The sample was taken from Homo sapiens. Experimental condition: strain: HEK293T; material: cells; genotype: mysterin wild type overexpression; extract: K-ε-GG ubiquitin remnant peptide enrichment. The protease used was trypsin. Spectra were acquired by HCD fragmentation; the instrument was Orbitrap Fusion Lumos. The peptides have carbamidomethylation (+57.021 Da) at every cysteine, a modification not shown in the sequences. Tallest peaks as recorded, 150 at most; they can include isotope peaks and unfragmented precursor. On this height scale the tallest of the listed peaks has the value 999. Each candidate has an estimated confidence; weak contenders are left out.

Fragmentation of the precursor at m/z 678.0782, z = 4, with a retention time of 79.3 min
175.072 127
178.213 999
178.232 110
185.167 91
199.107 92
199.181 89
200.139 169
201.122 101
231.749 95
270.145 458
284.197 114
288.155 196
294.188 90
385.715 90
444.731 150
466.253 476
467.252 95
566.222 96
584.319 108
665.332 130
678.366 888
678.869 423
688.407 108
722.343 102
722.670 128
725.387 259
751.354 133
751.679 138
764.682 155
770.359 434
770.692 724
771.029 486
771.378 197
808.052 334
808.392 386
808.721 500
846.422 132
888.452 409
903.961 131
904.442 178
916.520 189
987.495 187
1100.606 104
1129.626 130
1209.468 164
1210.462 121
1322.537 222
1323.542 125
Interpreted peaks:
m/z 466.253: y4
m/z 725.387: y6 +MK
m/z 888.452: y7 +Y
m/z 444.731: y7^2
m/z 1100.606: y9 +IV
m/z 771.378: y12^2 +YYD
m/z 722.343: y17^3
m/z 751.354: y18^3 +S
m/z 770.359: y19^3 +G
m/z 808.052: y20^3 +L
m/z 175.072: b2 +SS
m/z 288.155: b3 +L
m/z 270.145: b3-18
m/z 201.122: internal SL
m/z 284.197: internal LLG
m/z 467.252: y4+i
m/z 770.692: y19^3+i
m/z 771.029: y19^3+2i
m/z 808.392: y20^3+i
m/z 808.721: y20^3+2i
Leading candidate: SSLLGSGDWHQYYDIVYMKPHGR (very likely, 90%)
Chemical formula: C123H177N33O35S | Theoretical neutral mass: 2708.2806 Da | Intensity explained: 51% | Bond coverage: 10 of 22 | From protein: E3 ubiquitin-protein ligase RNF213 (RNF213, Q63HN8) | Residues: 484-506